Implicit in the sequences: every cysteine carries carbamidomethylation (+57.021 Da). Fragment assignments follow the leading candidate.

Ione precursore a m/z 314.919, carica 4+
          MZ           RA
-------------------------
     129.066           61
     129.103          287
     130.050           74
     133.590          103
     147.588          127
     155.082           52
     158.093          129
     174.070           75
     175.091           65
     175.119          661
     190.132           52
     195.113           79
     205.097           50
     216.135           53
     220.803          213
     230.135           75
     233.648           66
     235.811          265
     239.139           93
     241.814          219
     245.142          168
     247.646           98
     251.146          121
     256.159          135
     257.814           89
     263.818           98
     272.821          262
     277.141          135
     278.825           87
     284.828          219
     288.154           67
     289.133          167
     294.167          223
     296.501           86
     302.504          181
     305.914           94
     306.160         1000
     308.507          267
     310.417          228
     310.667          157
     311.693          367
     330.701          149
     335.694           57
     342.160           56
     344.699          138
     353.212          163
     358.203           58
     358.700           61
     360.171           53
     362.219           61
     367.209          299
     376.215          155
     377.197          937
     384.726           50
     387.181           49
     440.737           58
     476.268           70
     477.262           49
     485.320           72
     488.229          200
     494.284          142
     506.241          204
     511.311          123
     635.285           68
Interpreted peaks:
m/z 147.59: b2++
m/z 158.09: y1-NH3
m/z 175.12: y1
m/z 216.14: int. SK
m/z 247.65: b4++
m/z 251.15: b6+++
m/z 277.14: b2-NH3
m/z 289.13: y2-NH3
m/z 294.17: b2
m/z 306.16: y2
m/z 310.42: parent-H2O++++
m/z 310.67: parent-H2O++++ iso1
m/z 311.69: b5++
m/z 360.17: y3-NH3
m/z 367.21: b6-H2O++
m/z 376.22: b6++
m/z 377.20: y3
m/z 440.74: b7++
m/z 477.26: b4-NH3
m/z 485.32: int. RISK
m/z 488.23: y4-H2O
m/z 494.28: b4
m/z 506.24: y4
m/z 635.29: y5
Best match: HRISKEEAMR
Posterior probability: 99%
PTMs: none | Elemental formula: C51H89N19O16S | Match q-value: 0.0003 | Protein: Large ribosomal subunit protein uL5 (Rpl11, Q9CXW4) | Protein's organism: Mus musculus

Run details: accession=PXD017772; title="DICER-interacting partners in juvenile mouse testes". Source organism: Mus musculus. For digestion, trypsin was used. Spectra were recorded on Q Exactive HF-X using HCD fragmentation.